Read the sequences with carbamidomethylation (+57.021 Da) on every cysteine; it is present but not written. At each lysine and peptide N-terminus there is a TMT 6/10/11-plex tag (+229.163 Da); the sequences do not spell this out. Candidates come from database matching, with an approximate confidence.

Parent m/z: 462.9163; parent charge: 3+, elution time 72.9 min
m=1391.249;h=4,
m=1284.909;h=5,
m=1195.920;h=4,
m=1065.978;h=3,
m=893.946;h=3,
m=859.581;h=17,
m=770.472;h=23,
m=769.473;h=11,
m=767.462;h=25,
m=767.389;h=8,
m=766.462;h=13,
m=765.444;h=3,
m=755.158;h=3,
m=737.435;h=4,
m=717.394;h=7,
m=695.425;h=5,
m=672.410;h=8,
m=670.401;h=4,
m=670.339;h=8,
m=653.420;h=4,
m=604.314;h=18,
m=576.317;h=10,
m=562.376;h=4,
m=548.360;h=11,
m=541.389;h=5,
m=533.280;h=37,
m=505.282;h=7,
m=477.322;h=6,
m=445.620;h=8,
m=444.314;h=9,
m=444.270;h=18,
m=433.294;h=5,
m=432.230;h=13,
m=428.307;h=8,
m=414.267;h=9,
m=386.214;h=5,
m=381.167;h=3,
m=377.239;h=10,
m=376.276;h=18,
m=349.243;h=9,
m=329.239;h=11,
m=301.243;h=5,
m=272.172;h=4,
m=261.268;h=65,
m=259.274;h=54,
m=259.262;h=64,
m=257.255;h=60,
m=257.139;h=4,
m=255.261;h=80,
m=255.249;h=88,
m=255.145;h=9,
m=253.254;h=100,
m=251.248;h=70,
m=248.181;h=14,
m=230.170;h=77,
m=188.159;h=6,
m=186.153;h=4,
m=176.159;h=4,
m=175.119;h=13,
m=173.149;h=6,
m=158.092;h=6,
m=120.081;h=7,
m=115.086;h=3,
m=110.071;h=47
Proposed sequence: SDTALHFNPR
Confidence: 99%
Molecular formula: C58[13C]4H96N17[15N]O18
Bonds covered: 7 of 9
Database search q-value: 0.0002
Neutral mass: 1385.727 Da
Residues whose order the peaks leave open: S1-D2, H6-F7
Identified fragments: imm. H at 110.071, imm. F at 120.081, y_1-NH3 at 158.092, y_1 at 175.119, whole tag at 230.170, y_2-NH3 at 255.145, y_2 at 272.172, y_3 at 386.214, b_2 at 432.230, a_3 at 505.282, b_3 at 533.280, a_4 at 576.317, b_4 at 604.314, y_5 at 670.339, b_5 at 717.394

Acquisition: The sample analysed here came from Mytilus galloprovincialis. Conditions of this sample: material: oocytes; multiplexed conditions: seawater control, DMSO 1.5 M, ethylene glycol 1.5 M, each cryoprotectant with flash freezing or monitored slow freezing; fraction: 7. For digestion, trypsin was used. Spectra were acquired on LTQ Orbitrap Elite.